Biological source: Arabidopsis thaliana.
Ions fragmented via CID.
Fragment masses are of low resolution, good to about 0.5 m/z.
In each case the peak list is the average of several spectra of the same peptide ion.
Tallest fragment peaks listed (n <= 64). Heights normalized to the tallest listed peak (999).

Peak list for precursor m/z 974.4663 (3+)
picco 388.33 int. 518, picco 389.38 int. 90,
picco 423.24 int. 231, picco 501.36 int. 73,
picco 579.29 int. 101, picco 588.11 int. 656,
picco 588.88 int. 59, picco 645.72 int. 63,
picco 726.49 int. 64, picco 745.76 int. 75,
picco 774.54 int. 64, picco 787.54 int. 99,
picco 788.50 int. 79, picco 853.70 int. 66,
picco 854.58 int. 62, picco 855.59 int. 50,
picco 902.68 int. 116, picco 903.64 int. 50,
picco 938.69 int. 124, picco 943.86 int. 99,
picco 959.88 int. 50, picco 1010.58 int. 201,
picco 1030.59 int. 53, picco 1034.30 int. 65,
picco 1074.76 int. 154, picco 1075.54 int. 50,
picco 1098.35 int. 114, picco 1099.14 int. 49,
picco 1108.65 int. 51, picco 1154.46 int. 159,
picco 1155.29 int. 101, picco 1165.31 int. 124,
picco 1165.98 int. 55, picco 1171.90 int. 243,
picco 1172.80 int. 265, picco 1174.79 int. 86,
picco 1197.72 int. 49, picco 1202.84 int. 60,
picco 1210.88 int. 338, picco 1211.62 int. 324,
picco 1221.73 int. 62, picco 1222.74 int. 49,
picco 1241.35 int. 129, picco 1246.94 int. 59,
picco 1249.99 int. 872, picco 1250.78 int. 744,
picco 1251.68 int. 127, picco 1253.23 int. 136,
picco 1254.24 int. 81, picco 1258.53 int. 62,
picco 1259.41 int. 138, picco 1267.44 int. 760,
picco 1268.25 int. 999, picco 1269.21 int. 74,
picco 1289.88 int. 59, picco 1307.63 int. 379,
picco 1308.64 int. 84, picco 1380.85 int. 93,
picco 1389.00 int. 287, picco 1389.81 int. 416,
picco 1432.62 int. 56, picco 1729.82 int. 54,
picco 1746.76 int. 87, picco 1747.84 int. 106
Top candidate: [iTRAQ4plex]-YN[Deamidated]GVFQEC[Carbamidomethyl]C[Carbamidomethyl]Q[Deamidated]AEDK[iTRAQ4plex]GAC[Carbamidomethyl]LLPK[iTRAQ4plex], likely, 65%; alternatively [iTRAQ4plex]-YN[Deamidated]GVFQ[Deamidated]EC[Carbamidomethyl]C[Carbamidomethyl]QAEDK[iTRAQ4plex]GAC[Carbamidomethyl]LLPK[iTRAQ4plex], long shot, 30%
Interpreted peaks, taking the likeliest candidate: 388.33 y2 | 501.36 y3 | 774.54 y5 | 902.68 y7 | 1174.79 y8 | 588.11 y8^2+ | 1289.88 y9 | 645.72 y9^2+ | 745.76 y11^2+ | 1098.35 y16^2+ | 1171.90 y17^2+ | 1221.73 y18^2+ | 1249.99 y19^2+ | 1307.63 y20^2+ | 423.24 b2 | 579.29 b4 | 726.49 b5 | 1432.62 b10 | 1747.84 b13 | 1010.58 b14^2+ | 1074.76 b16^2+ | 1154.46 b17^2+ | 1210.88 b18^2+ | 1267.44 b19^2+ | 1241.35 y19-H2O^2+ | 1729.82 b13-H2O | 1258.53 b19-H2O^2+ | 389.38 y2 isotope | 903.64 y7 isotope